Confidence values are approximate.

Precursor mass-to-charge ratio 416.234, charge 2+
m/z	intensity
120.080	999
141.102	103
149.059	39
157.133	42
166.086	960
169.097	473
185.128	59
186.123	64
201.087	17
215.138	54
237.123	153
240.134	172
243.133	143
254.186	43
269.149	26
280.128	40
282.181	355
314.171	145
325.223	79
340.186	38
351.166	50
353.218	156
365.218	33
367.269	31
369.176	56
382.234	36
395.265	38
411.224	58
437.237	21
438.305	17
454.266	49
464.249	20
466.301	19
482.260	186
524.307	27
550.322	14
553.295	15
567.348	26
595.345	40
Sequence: IEAPALAF (99%)
Mods: none
Monoisotopic mass: 830.4538 Da
Share of listed intensity explained: 87%
Measured neutral mass: 830.453 Da
Peptide ends: one end was not made by the enzyme
Order not fixed by the main ion series: I1-E2
What each peak is: 166.09 [y1], 237.12 [y2], 243.13 [b2], 314.17 [b3], 411.22 [b4], 482.26 [b5], 595.35 [b6], 464.25 [b5-H2O], 215.14 [a2], 454.27 [a5], 567.35 [a6], 141.10 [internal-AP-CO], 157.13 [internal-AL-CO], 169.10 [internal-AP], 185.13 [internal-AL], 201.09 [internal-EA], 240.13 [internal-APA], 282.18 [internal-PAL], 353.22 [internal-APAL], 369.18 [internal-EAPA], 120.08 [imm(F)]

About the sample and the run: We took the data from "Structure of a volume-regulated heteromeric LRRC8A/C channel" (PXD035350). The study covers Homo sapiens and Mus musculus. Digestion enzyme: trypsin. Instrument | Orbitrap Exploris 480.